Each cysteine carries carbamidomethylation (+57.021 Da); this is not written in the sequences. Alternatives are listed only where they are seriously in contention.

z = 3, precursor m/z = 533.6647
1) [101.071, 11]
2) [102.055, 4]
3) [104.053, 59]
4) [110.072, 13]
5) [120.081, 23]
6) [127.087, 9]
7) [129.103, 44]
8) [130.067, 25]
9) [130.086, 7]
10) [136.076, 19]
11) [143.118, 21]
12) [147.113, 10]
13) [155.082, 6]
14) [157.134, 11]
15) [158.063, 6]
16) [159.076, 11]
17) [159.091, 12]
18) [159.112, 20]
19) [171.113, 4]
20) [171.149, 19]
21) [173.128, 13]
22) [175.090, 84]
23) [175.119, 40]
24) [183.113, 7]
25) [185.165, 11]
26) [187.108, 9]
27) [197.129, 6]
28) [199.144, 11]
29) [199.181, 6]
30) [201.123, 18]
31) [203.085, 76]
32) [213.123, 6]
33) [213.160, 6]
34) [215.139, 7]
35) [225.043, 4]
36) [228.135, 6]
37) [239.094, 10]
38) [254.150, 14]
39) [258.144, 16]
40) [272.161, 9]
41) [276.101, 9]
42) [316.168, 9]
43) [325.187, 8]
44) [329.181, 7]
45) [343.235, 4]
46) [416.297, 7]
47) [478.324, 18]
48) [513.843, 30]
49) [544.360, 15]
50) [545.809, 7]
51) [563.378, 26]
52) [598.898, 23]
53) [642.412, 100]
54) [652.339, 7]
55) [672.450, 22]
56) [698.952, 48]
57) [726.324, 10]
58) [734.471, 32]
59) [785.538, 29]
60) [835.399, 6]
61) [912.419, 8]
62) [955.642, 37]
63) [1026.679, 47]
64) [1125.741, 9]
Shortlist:
1. MAISAVAGILKQLKR 0.99
Modifications: none
Molecular formula: C71H131N21O18S
Calculated mass: 1597.9702 Da
Precursor error: +1.3 ppm
Explained intensity: 70%
Cleavages seen: 12 of 14
Protein: Proteasome activator complex subunit 4 (PSME4, Q14997)
Protein's organism: Homo sapiens
Order taken from the database: G8-I9, L13-K14
Fragment matches:
* 101.071 = Q immonium
* 104.053 = M immonium
* 143.118 = int. AV-CO
* 159.076 = int. SA
* 171.113 = int. AV
* 173.128 = int. IS-CO
* 175.090 = a2
* 175.119 = y1
* 183.113 = int. IS-H2O
* 201.123 = int. IS
* 203.085 = b2
* 228.135 = int. VAG
* 254.150 = int. AIS-H2O
* 258.144 = int. SAV
* 272.161 = int. AIS
* 316.168 = b3
* 329.181 = int. SAVA
* 416.297 = y3
* 478.324 = y8++
* 513.843 = y9++
* 544.360 = y4
* 563.378 = y10++
* 598.898 = y11++
* 642.412 = y12++
* 672.450 = y5
* 698.952 = y13++
* 734.471 = y14++
* 785.538 = y6
* 955.642 = y8
* 1026.679 = y9
* 1125.741 = y10

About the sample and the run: Origin (species): Homo sapiens. Recorded for this sample: material: ejaculated spermatozoa. Protease: trypsin. Method used for fragmentation: HCD.